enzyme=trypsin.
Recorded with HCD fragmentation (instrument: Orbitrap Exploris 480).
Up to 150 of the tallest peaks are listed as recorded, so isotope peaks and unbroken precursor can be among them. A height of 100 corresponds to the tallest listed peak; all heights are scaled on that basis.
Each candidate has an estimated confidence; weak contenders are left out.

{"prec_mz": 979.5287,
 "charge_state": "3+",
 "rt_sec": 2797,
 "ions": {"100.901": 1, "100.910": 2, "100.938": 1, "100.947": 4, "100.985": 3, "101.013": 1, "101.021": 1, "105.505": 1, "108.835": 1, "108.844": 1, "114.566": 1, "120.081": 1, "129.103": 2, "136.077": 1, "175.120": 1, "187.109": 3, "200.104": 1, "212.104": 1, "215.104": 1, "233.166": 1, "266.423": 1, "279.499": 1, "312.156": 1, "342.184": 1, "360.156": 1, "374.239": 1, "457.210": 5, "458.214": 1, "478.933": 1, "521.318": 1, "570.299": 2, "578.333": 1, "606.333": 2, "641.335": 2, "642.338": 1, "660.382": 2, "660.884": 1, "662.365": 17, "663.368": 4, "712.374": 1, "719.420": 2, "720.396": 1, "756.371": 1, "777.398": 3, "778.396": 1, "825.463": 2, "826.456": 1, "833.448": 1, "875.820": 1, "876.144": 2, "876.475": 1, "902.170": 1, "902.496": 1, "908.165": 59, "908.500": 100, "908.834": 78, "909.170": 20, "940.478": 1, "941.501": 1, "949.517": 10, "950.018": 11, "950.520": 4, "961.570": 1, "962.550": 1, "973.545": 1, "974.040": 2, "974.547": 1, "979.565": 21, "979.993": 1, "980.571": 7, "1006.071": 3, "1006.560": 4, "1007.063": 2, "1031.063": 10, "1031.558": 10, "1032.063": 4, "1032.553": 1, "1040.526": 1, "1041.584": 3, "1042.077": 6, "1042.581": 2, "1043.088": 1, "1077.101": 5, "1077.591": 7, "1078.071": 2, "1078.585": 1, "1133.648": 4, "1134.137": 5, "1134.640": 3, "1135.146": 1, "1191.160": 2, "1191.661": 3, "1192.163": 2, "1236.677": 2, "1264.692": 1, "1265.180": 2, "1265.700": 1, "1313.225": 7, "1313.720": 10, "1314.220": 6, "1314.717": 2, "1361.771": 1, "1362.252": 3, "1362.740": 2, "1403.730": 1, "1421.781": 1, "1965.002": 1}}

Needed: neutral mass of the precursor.
The value is 2935.564 Da, the product of (m/z − 1.00728) and 3.

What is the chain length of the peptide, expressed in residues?
Length: 28 residues.

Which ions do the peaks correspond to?
175.120 -> y1; 662.365 -> y6; 777.398 -> y7; 1403.730 -> y13; 949.517 -> y18 2+; 1006.071 -> y19 2+; 1041.584 -> y20 2+; 1077.101 -> y21 2+; 1133.648 -> y22 2+; 1191.160 -> y23 2+; 1264.692 -> y24 2+; 1313.225 -> y25 2+; 875.820 -> y25 3+; 1361.771 -> y26 2+; 908.165 -> y26 3+; 215.104 -> b2; 312.156 -> b3; 973.545 -> b19 2+; 187.109 -> a2; 342.184 -> int(PPF); 457.210 -> int(PPFD); 570.299 -> int(PPFDL); 641.335 -> int(PPFDLA); 120.081 -> imm. F; 136.077 -> imm. Y; 458.214 -> int(PPFD) iso1; 642.338 -> int(PPFDLA) iso1; 663.368 -> y6 iso1; 778.396 -> y7 iso1; 908.500 -> y26 3+ iso1; 908.834 -> y26 3+ iso2; 909.170 -> y26 3+ iso3; 950.018 -> y18 2+ iso1; 950.520 -> y18 2+ iso2; 974.040 -> b19 2+ iso1; 974.547 -> b19 2+ iso2; 1042.077 -> y20 2+ iso1; 1042.581 -> y20 2+ iso2; 1043.088 -> y20 2+ iso3; 1191.661 -> y23 2+ iso1; 1192.163 -> y23 2+ iso2; 1313.720 -> y25 2+ iso1; 1314.220 -> y25 2+ iso2; 1314.717 -> y25 2+ iso3

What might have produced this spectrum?
1) DVPPFDLAALPAVARPLTTVDDPAGYVR | near certain